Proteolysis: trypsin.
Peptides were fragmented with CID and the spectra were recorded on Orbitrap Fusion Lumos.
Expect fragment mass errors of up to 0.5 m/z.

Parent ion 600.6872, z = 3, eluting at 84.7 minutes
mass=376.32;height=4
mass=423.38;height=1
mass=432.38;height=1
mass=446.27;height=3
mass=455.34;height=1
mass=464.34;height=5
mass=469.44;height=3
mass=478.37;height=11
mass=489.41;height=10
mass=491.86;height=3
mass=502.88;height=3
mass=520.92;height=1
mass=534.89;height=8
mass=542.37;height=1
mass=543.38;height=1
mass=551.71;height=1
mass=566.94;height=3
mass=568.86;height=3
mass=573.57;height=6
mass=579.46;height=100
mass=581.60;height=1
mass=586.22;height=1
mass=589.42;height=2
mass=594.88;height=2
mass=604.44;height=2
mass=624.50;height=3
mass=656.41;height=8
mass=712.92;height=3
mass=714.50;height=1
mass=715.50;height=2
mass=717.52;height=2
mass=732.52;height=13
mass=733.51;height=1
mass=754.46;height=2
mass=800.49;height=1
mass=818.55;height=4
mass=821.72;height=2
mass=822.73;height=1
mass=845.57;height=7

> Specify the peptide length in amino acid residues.
It contains 11 residues.

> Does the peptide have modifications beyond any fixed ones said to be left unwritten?
Yes: a TMT 6/10/11-plex tag on the N-terminus, oxidation on M1 and a TMT 6/10/11-plex tag on K11.

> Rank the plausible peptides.
[TMT6plex]-M[Oxidation]LVQTHLQDLK[TMT6plex] (0.99)

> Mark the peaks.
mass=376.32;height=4 y(1)
mass=423.38;height=1 unknown
mass=432.38;height=1 unknown
mass=446.27;height=3 unknown
mass=455.34;height=1 unknown
mass=464.34;height=5 unknown
mass=469.44;height=3 unknown
mass=478.37;height=11 b(6)++
mass=489.41;height=10 y(2)
mass=491.86;height=3 y(6)++
mass=502.88;height=3 unknown
mass=520.92;height=1 unknown
mass=534.89;height=8 b(7)++
mass=542.37;height=1 unknown
mass=543.38;height=1 unknown
mass=551.71;height=1 unknown
mass=566.94;height=3 unknown
mass=568.86;height=3 unknown
mass=573.57;height=6 unknown
mass=579.46;height=100 unknown
mass=581.60;height=1 unknown
mass=586.22;height=1 unknown
mass=589.42;height=2 unknown
mass=594.88;height=2 unknown
mass=604.44;height=2 unknown
mass=624.50;height=3 unknown
mass=656.41;height=8 unknown
mass=712.92;height=3 unknown
mass=714.50;height=1 unknown
mass=715.50;height=2 unknown
mass=717.52;height=2 unknown
mass=732.52;height=13 y(4)
mass=733.51;height=1 y(4) 13C
mass=754.46;height=2 unknown
mass=800.49;height=1 unknown
mass=818.55;height=4 b(5)
mass=821.72;height=2 unknown
mass=822.73;height=1 unknown
mass=845.57;height=7 y(5)

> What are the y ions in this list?
y1, y2, y4, y5 and y6.